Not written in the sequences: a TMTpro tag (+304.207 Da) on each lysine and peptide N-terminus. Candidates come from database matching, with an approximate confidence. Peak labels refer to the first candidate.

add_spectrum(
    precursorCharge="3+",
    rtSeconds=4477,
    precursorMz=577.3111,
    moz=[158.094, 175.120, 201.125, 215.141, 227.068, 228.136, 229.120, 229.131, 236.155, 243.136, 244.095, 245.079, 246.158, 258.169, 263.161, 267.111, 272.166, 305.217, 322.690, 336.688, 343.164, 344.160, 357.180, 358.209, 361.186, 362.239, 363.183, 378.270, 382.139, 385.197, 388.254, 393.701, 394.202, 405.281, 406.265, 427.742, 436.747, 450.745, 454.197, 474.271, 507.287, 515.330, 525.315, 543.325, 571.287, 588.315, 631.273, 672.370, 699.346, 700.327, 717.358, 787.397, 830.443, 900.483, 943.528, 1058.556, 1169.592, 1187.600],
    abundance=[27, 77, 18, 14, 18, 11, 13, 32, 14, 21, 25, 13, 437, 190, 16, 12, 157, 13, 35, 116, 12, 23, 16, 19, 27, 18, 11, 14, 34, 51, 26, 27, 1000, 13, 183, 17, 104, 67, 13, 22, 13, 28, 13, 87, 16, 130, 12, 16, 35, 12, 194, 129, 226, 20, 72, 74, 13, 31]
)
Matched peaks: b4++ (394.202), y2 (246.158), y7 (830.443), y6 (717.358), b1 (406.265), b2++ (272.166), y5 (588.315), b4 (787.397), b3++ (336.688), b2 (543.325), y1 (175.120), y9 (1058.556), y8 (943.528), b5++ (450.745), b4-H2O++ (385.197), y6-H2O (699.346), internal HED (382.139), y2-NH3 (229.131), y10 (1187.600), a2 (515.330), y1-NH3 (158.094), y3 (361.186), internal EN (244.095), y3-NH3 (344.160), y4 (474.271), internal LE (243.136), b5 (900.483), internal ED-H2O (227.068), internal DI-CO (201.125), internal LEN (357.180), b2-H2O++ (263.161), b3 (672.370), y5-NH3 (571.287), a1 (378.270), internal LE-CO (215.141), y10-H2O (1169.592), b2-H2O (525.315), internal DI (229.120), internal ED (245.079), b6++ (507.287), tag ion (305.217), internal NLD (343.164), internal HE (267.111), y6-NH3 (700.327), internal NL (228.136)
Putative peptide: THEDILENLDAR (high, 99%)
Chemical formula: C67[13C]7H121N19[15N]2O26
Theoretical neutral mass: 1728.8967 Da
Precursor error: +8.5 ppm
Bond coverage: 11 of 11
From protein: 3-mercaptopyruvate sulfurtransferase (Mpst, Q99J99)
Residues: 165-176
Taxon: Mus musculus
Stretches of unproven order: none

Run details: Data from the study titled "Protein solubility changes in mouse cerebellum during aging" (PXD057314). Source organism: Mus musculus. Sample conditions: run type: fraction series; material: cerebellum; fraction: 42. Digestion: trypsin. Acquired on Orbitrap Exploris 480 with HCD.